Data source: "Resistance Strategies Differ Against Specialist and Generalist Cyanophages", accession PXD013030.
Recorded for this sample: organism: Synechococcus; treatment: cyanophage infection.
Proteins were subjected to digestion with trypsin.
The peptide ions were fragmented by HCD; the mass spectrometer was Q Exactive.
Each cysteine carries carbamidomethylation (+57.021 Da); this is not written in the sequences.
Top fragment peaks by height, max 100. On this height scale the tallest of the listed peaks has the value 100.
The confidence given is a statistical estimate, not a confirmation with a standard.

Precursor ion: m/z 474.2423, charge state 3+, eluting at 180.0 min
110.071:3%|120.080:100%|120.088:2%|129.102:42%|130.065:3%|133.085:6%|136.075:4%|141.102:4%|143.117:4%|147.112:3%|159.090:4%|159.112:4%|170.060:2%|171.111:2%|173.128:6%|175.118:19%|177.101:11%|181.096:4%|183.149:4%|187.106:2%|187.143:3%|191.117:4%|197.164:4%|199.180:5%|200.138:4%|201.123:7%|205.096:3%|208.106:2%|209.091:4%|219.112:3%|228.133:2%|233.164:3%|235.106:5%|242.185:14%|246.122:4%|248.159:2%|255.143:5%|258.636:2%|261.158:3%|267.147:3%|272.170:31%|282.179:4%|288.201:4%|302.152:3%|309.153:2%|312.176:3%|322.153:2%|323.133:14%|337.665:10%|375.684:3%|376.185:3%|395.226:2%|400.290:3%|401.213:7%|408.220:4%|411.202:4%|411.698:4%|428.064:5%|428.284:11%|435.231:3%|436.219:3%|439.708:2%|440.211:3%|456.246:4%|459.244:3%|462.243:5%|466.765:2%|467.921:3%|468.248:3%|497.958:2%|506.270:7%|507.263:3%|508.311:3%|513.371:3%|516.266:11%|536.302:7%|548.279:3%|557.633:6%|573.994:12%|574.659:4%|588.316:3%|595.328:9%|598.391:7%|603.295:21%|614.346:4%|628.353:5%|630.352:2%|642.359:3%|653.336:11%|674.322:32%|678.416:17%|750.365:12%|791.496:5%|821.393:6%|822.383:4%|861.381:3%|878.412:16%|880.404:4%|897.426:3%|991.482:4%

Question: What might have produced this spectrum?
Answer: QPNLAFFSGFHR
Match confidence: near certain, 99%

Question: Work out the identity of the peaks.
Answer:
110.071: imm. H
120.080: imm. F
175.118: y1
208.106: b2-H2O
209.091: b2-NH3
258.636: y4 2+
302.152: y5 2+
312.176: y2
322.153: b3-H2O
323.133: b3-NH3
375.684: y6 2+
435.231: b4-H2O
436.219: b4-NH3
440.211: y7-H2O 2+
459.244: y3
506.270: b5-H2O
516.266: y4
603.295: y5
653.336: b6-H2O
750.365: y6
880.404: y7-NH3
897.426: y7

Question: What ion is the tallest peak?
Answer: The m/z 120.080 peak is imm. F, meaning the immonium ion of phenylalanine.

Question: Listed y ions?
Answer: y1, y2, y3, y4, y5, y6 and y7.

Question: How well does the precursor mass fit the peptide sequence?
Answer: The theoretical value, m/z 474.2422, yields a relative error of +0.2 ppm.